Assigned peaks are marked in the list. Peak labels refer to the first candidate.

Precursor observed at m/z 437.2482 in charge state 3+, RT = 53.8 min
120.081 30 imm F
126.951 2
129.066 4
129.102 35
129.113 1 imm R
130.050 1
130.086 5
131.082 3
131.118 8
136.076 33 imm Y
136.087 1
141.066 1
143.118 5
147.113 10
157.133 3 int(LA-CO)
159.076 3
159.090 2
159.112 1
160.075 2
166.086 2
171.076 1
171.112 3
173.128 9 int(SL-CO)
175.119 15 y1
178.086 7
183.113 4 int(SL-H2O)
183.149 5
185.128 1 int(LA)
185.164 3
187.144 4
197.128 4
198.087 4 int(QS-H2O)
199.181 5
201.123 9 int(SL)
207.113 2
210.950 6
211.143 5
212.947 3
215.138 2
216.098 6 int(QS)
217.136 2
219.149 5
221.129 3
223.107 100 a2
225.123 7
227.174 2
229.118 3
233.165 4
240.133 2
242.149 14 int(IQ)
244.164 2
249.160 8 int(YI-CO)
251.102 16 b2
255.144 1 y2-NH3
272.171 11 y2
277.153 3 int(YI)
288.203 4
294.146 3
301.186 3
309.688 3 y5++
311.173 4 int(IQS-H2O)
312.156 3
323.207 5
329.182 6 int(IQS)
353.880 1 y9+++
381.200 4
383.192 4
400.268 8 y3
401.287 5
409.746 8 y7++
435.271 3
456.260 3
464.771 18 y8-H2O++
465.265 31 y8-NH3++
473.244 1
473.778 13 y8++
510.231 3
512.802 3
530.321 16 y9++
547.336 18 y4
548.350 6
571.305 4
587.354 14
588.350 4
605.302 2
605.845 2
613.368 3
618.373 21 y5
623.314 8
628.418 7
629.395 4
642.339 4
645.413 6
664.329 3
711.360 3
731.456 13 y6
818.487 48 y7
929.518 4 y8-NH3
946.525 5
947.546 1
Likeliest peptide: SYIQSLAFKPR (firm)
Elemental formula: C61H96N16O16; Calculated mass: 1308.7190 Da; Matched intensity: 63%; Bond coverage: 9 of 10; Stretches of unproven order: S1-Y2

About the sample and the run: Proteins were proteolysed with trypsin. For these spectra the fragmentation method was HCD.